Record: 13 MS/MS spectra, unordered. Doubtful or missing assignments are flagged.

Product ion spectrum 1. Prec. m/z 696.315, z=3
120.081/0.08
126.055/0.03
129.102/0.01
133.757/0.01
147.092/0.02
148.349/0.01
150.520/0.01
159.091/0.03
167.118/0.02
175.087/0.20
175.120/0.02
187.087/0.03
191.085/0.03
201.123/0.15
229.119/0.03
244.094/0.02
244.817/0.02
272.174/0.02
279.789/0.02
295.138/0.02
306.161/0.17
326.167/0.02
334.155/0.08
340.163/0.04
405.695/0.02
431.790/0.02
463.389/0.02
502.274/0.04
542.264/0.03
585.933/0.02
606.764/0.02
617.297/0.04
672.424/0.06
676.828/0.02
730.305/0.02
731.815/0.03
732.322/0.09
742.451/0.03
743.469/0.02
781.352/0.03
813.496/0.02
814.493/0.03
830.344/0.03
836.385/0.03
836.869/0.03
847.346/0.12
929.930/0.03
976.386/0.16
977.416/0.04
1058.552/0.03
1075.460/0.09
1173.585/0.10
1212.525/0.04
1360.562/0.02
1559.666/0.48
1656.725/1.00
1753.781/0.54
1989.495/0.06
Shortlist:
- FWPPPSYHVEN(deam)DDNVNR (0.99)
Identified fragments:
120.081/0.08 imm. F
126.055/0.03 n/a
129.102/0.01 n/a
133.757/0.01 n/a
147.092/0.02 n/a
148.349/0.01 n/a
150.520/0.01 n/a
159.091/0.03 imm. W
167.118/0.02 n/a
175.087/0.20 n/a
175.120/0.02 y1
187.087/0.03 n/a
191.085/0.03 n/a
201.123/0.15 int VE-CO
229.119/0.03 int VE
244.094/0.02 n/a
244.817/0.02 n/a
272.174/0.02 n/a
279.789/0.02 n/a
295.138/0.02 n/a
306.161/0.17 a2
326.167/0.02 n/a
334.155/0.08 b2
340.163/0.04 n/a
405.695/0.02 n/a
431.790/0.02 n/a
463.389/0.02 n/a
502.274/0.04 y4
542.264/0.03 int PPPSY
585.933/0.02 n/a
606.764/0.02 y10^2
617.297/0.04 y5
672.424/0.06 n/a
676.828/0.02 n/a
730.305/0.02 n/a
731.815/0.03 y12^2
732.322/0.09 y6
742.451/0.03 n/a
743.469/0.02 n/a
781.352/0.03 n/a
813.496/0.02 n/a
814.493/0.03 n/a
830.344/0.03 n/a
836.385/0.03 n/a
836.869/0.03 n/a
847.346/0.12 y7
929.930/0.03 n/a
976.386/0.16 y8
977.416/0.04 n/a
1058.552/0.03 n/a
1075.460/0.09 y9
1173.585/0.10 n/a
1212.525/0.04 y10
1360.562/0.02 n/a
1559.666/0.48 y13
1656.725/1.00 y14
1753.781/0.54 y15
1989.495/0.06 n/a

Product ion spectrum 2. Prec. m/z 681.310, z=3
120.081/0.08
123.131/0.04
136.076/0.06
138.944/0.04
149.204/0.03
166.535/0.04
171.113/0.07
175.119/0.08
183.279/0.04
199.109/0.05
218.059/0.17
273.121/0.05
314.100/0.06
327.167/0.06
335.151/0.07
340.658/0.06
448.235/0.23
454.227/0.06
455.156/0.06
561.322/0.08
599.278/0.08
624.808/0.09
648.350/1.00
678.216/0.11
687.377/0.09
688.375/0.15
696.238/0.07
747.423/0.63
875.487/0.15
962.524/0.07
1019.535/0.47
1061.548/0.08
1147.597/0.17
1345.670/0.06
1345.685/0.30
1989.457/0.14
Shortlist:
- GC(cam)DDTFPTQGSQVSLLC(cam)R with an M+1 precursor (0.99)
Identified fragments:
120.081/0.08 imm. F
123.131/0.04 n/a
136.076/0.06 n/a
138.944/0.04 n/a
149.204/0.03 n/a
166.535/0.04 n/a
171.113/0.07 int PT-CO
175.119/0.08 y1
183.279/0.04 n/a
199.109/0.05 int PT
218.059/0.17 b2
273.121/0.05 int QGS
314.100/0.06 n/a
327.167/0.06 int PTQ
335.151/0.07 y2
340.658/0.06 n/a
448.235/0.23 y3
454.227/0.06 n/a
455.156/0.06 n/a
561.322/0.08 y4
599.278/0.08 int PTQGSQ
624.808/0.09 n/a
648.350/1.00 y5
678.216/0.11 b6-H2O
687.377/0.09 n/a
688.375/0.15 n/a
696.238/0.07 b6
747.423/0.63 y6
875.487/0.15 y7
962.524/0.07 y8
1019.535/0.47 y9
1061.548/0.08 n/a
1147.597/0.17 y10
1345.670/0.06 n/a
1345.685/0.30 y12
1989.457/0.14 n/a

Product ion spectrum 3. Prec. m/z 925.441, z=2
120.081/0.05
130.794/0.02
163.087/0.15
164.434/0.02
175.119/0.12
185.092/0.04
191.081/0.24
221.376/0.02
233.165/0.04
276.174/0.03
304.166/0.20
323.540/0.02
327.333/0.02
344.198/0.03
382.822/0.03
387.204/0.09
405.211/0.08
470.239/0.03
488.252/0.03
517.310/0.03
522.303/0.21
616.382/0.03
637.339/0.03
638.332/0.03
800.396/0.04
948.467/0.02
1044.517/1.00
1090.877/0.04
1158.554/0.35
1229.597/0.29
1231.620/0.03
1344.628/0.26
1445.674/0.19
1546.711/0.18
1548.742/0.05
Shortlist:
- (carb)-FITTDANPFYDSFIR (0.80)
Identified fragments:
120.081/0.05 imm. F
130.794/0.02 n/a
163.087/0.15 a1
164.434/0.02 n/a
175.119/0.12 y1
185.092/0.04 n/a
191.081/0.24 b1
221.376/0.02 n/a
233.165/0.04 n/a
276.174/0.03 a2
304.166/0.20 b2
323.540/0.02 n/a
327.333/0.02 n/a
344.198/0.03 n/a
382.822/0.03 n/a
387.204/0.09 b3-H2O
405.211/0.08 b3
470.239/0.03 n/a
488.252/0.03 b4-H2O
517.310/0.03 n/a
522.303/0.21 y4
616.382/0.03 n/a
637.339/0.03 y5
638.332/0.03 n/a
800.396/0.04 y6
948.467/0.02 n/a
1044.517/1.00 y8
1090.877/0.04 n/a
1158.554/0.35 y9
1229.597/0.29 y10
1231.620/0.03 n/a
1344.628/0.26 y11
1445.674/0.19 y12
1546.711/0.18 y13
1548.742/0.05 n/a

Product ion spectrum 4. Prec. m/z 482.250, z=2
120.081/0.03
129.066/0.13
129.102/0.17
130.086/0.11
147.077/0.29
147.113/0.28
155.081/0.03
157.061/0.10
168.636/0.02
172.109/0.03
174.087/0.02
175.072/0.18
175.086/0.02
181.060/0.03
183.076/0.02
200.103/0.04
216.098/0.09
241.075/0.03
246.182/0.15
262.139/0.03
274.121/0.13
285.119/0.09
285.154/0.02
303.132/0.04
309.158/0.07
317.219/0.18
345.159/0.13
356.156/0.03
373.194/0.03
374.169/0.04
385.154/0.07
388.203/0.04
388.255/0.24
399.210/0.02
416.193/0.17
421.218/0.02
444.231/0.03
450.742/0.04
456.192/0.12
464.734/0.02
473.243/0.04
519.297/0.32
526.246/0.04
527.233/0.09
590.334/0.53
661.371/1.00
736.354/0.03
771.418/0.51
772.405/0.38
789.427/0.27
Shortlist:
- SSQAAMAAVK (0.99)
Identified fragments:
120.081/0.03 n/a
129.066/0.13 n/a
129.102/0.17 y1-H2O
130.086/0.11 y1-NH3
147.077/0.29 a2
147.113/0.28 y1
155.081/0.03 n/a
157.061/0.10 b2-H2O
168.636/0.02 n/a
172.109/0.03 int QA-CO
174.087/0.02 n/a
175.072/0.18 b2
175.086/0.02 n/a
181.060/0.03 n/a
183.076/0.02 n/a
200.103/0.04 int QA
216.098/0.09 int SQ
241.075/0.03 n/a
246.182/0.15 y2
262.139/0.03 n/a
274.121/0.13 int AAM
285.119/0.09 b3-H2O
285.154/0.02 n/a
303.132/0.04 b3
309.158/0.07 n/a
317.219/0.18 y3
345.159/0.13 int AAMA
356.156/0.03 b4-H2O
373.194/0.03 int MAAV
374.169/0.04 b4
385.154/0.07 n/a
388.203/0.04 n/a
388.255/0.24 y4
399.210/0.02 n/a
416.193/0.17 n/a
421.218/0.02 n/a
444.231/0.03 n/a
450.742/0.04 n/a
456.192/0.12 n/a
464.734/0.02 n/a
473.243/0.04 parent-H2O^2
519.297/0.32 y5
526.246/0.04 n/a
527.233/0.09 n/a
590.334/0.53 y6
661.371/1.00 y7
736.354/0.03 n/a
771.418/0.51 n/a
772.405/0.38 y8-NH3
789.427/0.27 y8

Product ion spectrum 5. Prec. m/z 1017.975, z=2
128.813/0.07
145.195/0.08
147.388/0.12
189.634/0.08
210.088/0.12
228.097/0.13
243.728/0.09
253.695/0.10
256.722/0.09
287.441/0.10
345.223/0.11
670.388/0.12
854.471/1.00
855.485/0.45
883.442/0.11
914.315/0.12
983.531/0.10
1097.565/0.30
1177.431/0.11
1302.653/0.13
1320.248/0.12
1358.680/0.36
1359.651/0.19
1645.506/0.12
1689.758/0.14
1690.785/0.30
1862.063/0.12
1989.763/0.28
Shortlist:
- ASSVSDEGGFNEPSPEVVAR with an M+1 precursor (0.90)
Identified fragments:
128.813/0.07 n/a
145.195/0.08 n/a
147.388/0.12 n/a
189.634/0.08 n/a
210.088/0.12 n/a
228.097/0.13 b3-H2O
243.728/0.09 n/a
253.695/0.10 n/a
256.722/0.09 n/a
287.441/0.10 n/a
345.223/0.11 y3
670.388/0.12 y6
854.471/1.00 y8
855.485/0.45 n/a
883.442/0.11 n/a
914.315/0.12 n/a
983.531/0.10 y9
1097.565/0.30 y10
1177.431/0.11 n/a
1302.653/0.13 n/a
1320.248/0.12 n/a
1358.680/0.36 y13
1359.651/0.19 n/a
1645.506/0.12 n/a
1689.758/0.14 y16
1690.785/0.30 n/a
1862.063/0.12 n/a
1989.763/0.28 n/a

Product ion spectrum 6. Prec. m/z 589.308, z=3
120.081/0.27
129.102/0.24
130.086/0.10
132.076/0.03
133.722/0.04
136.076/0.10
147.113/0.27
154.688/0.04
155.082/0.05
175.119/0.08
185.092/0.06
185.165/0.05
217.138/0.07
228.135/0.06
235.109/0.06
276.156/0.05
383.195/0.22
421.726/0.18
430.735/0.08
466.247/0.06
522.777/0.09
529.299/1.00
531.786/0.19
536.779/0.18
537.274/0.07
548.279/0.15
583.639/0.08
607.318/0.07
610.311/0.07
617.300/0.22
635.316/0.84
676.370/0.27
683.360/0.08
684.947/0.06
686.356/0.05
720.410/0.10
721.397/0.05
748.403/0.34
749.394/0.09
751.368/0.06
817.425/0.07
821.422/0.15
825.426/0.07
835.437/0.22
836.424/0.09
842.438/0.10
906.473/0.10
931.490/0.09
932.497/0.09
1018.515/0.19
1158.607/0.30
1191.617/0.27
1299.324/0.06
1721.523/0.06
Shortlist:
- YRVESLSAT(-h2o)TFPGVEK (0.45)
- YRVESLSATT(-h2o)FPGVEK (0.45)
Identified fragments, assuming the first:
120.081/0.27 imm. F
129.102/0.24 y1-H2O
130.086/0.10 y1-NH3
132.076/0.03 n/a
133.722/0.04 n/a
136.076/0.10 imm. Y
147.113/0.27 y1
154.688/0.04 n/a
155.082/0.05 int AT(-h2o)
175.119/0.08 n/a
185.092/0.06 int T(-h2o)T
185.165/0.05 n/a
217.138/0.07 n/a
228.135/0.06 n/a
235.109/0.06 n/a
276.156/0.05 y2
383.195/0.22 int PGVE
421.726/0.18 y8-H2O^2
430.735/0.08 y8^2
466.247/0.06 y9^2
522.777/0.09 n/a
529.299/1.00 y5
531.786/0.19 n/a
536.779/0.18 b10-H2O^2
537.274/0.07 b10-NH3^2
548.279/0.15 b4
583.639/0.08 parent-NH3^3
607.318/0.07 a5
610.311/0.07 b11-H2O^2
617.300/0.22 b5-H2O
635.316/0.84 b5
676.370/0.27 y6
683.360/0.08 n/a
684.947/0.06 n/a
686.356/0.05 n/a
720.410/0.10 a6
721.397/0.05 n/a
748.403/0.34 b6
749.394/0.09 n/a
751.368/0.06 n/a
817.425/0.07 b7-H2O
821.422/0.15 n/a
825.426/0.07 n/a
835.437/0.22 b7
836.424/0.09 n/a
842.438/0.10 y8-H2O
906.473/0.10 b8
931.490/0.09 y9
932.497/0.09 y9+i
1018.515/0.19 y10
1158.607/0.30 n/a
1191.617/0.27 n/a
1299.324/0.06 n/a
1721.523/0.06 n/a

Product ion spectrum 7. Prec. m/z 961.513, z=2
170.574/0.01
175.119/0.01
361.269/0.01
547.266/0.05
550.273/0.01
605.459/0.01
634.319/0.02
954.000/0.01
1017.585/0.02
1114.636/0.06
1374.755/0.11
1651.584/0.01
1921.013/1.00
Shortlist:
- AFGRDPYPPPPPPPFLR with an M+1 precursor (0.90)
Identified fragments:
170.574/0.01 n/a
175.119/0.01 y1
361.269/0.01 n/a
547.266/0.05 b5
550.273/0.01 n/a
605.459/0.01 n/a
634.319/0.02 n/a
954.000/0.01 n/a
1017.585/0.02 y9
1114.636/0.06 y10
1374.755/0.11 y12
1651.584/0.01 n/a
1921.013/1.00 parent

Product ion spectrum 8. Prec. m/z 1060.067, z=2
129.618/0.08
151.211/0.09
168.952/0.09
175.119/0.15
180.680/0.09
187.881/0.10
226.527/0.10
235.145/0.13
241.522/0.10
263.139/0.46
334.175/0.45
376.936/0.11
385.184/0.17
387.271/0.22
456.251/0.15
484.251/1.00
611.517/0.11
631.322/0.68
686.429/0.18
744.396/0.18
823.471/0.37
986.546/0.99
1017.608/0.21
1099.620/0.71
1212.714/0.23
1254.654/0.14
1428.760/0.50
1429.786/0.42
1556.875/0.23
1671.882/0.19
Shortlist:
- VYALDQSEIIYHAIDIVR with an M+1 precursor (0.99)
Identified fragments:
129.618/0.08 n/a
151.211/0.09 n/a
168.952/0.09 n/a
175.119/0.15 y1
180.680/0.09 n/a
187.881/0.10 n/a
226.527/0.10 n/a
235.145/0.13 a2
241.522/0.10 n/a
263.139/0.46 b2
334.175/0.45 b3
376.936/0.11 n/a
385.184/0.17 n/a
387.271/0.22 y3
456.251/0.15 n/a
484.251/1.00 n/a
611.517/0.11 n/a
631.322/0.68 n/a
686.429/0.18 y6
744.396/0.18 n/a
823.471/0.37 y7
986.546/0.99 y8
1017.608/0.21 n/a
1099.620/0.71 y9
1212.714/0.23 y10
1254.654/0.14 n/a
1428.760/0.50 y12
1429.786/0.42 n/a
1556.875/0.23 n/a
1671.882/0.19 y14

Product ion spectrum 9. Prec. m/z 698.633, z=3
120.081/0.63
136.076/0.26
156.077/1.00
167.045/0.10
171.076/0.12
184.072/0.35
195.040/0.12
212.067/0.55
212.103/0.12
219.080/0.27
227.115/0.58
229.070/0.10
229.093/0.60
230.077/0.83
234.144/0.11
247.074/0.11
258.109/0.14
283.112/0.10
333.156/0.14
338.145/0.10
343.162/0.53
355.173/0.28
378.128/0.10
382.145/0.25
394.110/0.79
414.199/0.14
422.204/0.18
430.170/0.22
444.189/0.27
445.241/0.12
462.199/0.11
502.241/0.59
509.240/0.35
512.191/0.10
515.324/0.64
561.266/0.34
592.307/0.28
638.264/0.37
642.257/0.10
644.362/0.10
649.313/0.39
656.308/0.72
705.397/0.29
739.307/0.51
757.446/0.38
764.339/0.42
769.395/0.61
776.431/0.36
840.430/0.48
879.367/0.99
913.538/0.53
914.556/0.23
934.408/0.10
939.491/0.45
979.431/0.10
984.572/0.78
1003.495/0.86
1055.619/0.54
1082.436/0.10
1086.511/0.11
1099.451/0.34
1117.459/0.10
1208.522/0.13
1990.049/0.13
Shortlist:
- NNVEYHETEVDDFFQAH (0.99)
Identified fragments:
120.081/0.63 imm. F
136.076/0.26 imm. Y
156.077/1.00 y1
167.045/0.10 n/a
171.076/0.12 n/a
184.072/0.35 n/a
195.040/0.12 n/a
212.067/0.55 b2-NH3
212.103/0.12 n/a
219.080/0.27 n/a
227.115/0.58 y2
229.070/0.10 n/a
229.093/0.60 b2
230.077/0.83 n/a
234.144/0.11 n/a
247.074/0.11 n/a
258.109/0.14 n/a
283.112/0.10 n/a
333.156/0.14 n/a
338.145/0.10 y3-NH3
343.162/0.53 int NVE
355.173/0.28 y3
378.128/0.10 int DDF
382.145/0.25 n/a
394.110/0.79 n/a
414.199/0.14 n/a
422.204/0.18 n/a
430.170/0.22 n/a
444.189/0.27 n/a
445.241/0.12 n/a
462.199/0.11 n/a
502.241/0.59 y4
509.240/0.35 n/a
512.191/0.10 n/a
515.324/0.64 n/a
561.266/0.34 n/a
592.307/0.28 n/a
638.264/0.37 n/a
642.257/0.10 n/a
644.362/0.10 n/a
649.313/0.39 y5
656.308/0.72 n/a
705.397/0.29 n/a
739.307/0.51 b6-H2O
757.446/0.38 n/a
764.339/0.42 y6
769.395/0.61 n/a
776.431/0.36 n/a
840.430/0.48 n/a
879.367/0.99 y7
913.538/0.53 n/a
914.556/0.23 n/a
934.408/0.10 b15^2
939.491/0.45 n/a
979.431/0.10 n/a
984.572/0.78 n/a
1003.495/0.86 n/a
1055.619/0.54 n/a
1082.436/0.10 n/a
1086.511/0.11 n/a
1099.451/0.34 b9-NH3
1117.459/0.10 n/a
1208.522/0.13 y10
1990.049/0.13 n/a

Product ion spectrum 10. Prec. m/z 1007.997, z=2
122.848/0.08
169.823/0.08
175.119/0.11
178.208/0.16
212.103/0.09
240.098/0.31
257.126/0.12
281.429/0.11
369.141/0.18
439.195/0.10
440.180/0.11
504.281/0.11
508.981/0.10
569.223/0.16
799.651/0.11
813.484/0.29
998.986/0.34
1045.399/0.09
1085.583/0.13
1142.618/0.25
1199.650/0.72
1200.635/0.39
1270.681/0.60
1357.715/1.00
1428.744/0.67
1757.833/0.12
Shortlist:
- QQEAEASAGGGGSAPLVSELR with an M+1 precursor (0.99)
Identified fragments:
122.848/0.08 n/a
169.823/0.08 n/a
175.119/0.11 y1
178.208/0.16 n/a
212.103/0.09 n/a
240.098/0.31 b2-NH3
257.126/0.12 b2
281.429/0.11 n/a
369.141/0.18 b3-NH3
439.195/0.10 b4-H2O
440.180/0.11 b4-NH3
504.281/0.11 y4
508.981/0.10 n/a
569.223/0.16 b5-NH3
799.651/0.11 n/a
813.484/0.29 y7
998.986/0.34 parent-NH3^2
1045.399/0.09 n/a
1085.583/0.13 y11
1142.618/0.25 y12
1199.650/0.72 y13
1200.635/0.39 n/a
1270.681/0.60 y14
1357.715/1.00 y15
1428.744/0.67 y16
1757.833/0.12 y19

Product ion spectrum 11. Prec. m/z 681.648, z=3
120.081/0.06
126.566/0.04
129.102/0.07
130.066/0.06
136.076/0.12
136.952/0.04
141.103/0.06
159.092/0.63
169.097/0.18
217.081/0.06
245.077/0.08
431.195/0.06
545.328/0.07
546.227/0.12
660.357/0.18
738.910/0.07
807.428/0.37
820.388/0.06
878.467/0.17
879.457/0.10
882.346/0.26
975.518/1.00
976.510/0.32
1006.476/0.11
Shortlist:
- NKYDSGC(cam)GWPAFN(deam)DVLAK (0.85)
Identified fragments:
120.081/0.06 imm. F
126.566/0.04 n/a
129.102/0.07 y1-H2O
130.066/0.06 n/a
136.076/0.12 imm. Y
136.952/0.04 n/a
141.103/0.06 int PA-CO
159.092/0.63 imm. W
169.097/0.18 int PA
217.081/0.06 n/a
245.077/0.08 n/a
431.195/0.06 int PAFN(deam)
545.328/0.07 y5
546.227/0.12 n/a
660.357/0.18 y6
738.910/0.07 n/a
807.428/0.37 y7
820.388/0.06 n/a
878.467/0.17 y8
879.457/0.10 n/a
882.346/0.26 b8
975.518/1.00 y9
976.510/0.32 n/a
1006.476/0.11 n/a

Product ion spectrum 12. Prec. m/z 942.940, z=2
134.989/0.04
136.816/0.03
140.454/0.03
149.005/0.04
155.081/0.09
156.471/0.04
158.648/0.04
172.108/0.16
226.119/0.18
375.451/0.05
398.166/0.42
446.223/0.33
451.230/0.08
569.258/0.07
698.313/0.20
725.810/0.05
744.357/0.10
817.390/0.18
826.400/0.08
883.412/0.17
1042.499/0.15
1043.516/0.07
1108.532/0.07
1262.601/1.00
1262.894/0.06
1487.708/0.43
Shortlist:
- GDPGAPGAPGPQGPPGEP(ox)GEK (0.35)
Identified fragments:
134.989/0.04 n/a
136.816/0.03 n/a
140.454/0.03 n/a
149.005/0.04 n/a
155.081/0.09 int PG
156.471/0.04 n/a
158.648/0.04 n/a
172.108/0.16 n/a
226.119/0.18 int PQ
375.451/0.05 n/a
398.166/0.42 b5
446.223/0.33 y4
451.230/0.08 int PGAPGA
569.258/0.07 n/a
698.313/0.20 n/a
725.810/0.05 n/a
744.357/0.10 y16^2
817.390/0.18 n/a
826.400/0.08 n/a
883.412/0.17 y9
1042.499/0.15 n/a
1043.516/0.07 n/a
1108.532/0.07 y11
1262.601/1.00 y13
1262.894/0.06 n/a
1487.708/0.43 y16

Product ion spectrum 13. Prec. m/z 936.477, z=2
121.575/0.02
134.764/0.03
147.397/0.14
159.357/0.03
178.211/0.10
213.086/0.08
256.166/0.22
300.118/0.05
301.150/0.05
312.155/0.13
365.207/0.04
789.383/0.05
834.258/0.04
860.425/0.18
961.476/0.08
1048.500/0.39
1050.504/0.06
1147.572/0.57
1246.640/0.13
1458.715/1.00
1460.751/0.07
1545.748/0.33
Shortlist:
- AALASPDVVSTASSASNAPR (0.90)
Identified fragments:
121.575/0.02 n/a
134.764/0.03 n/a
147.397/0.14 n/a
159.357/0.03 n/a
178.211/0.10 n/a
213.086/0.08 int PD
256.166/0.22 b3
300.118/0.05 int SPD
301.150/0.05 n/a
312.155/0.13 int PDV
365.207/0.04 n/a
789.383/0.05 y8
834.258/0.04 n/a
860.425/0.18 y9
961.476/0.08 y10
1048.500/0.39 y11
1050.504/0.06 n/a
1147.572/0.57 y12
1246.640/0.13 y13
1458.715/1.00 y15
1460.751/0.07 n/a
1545.748/0.33 y16

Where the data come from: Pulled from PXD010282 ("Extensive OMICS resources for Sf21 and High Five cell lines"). The study's record names Spodoptera frugiperda and Trichoplusia ni. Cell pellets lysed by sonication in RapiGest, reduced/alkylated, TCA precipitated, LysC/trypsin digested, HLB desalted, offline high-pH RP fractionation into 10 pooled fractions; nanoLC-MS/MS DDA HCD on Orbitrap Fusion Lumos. The protease here was trypsin. Multiply charged fragments may be listed at their singly charged m/z, since the data were charge-deconvoluted.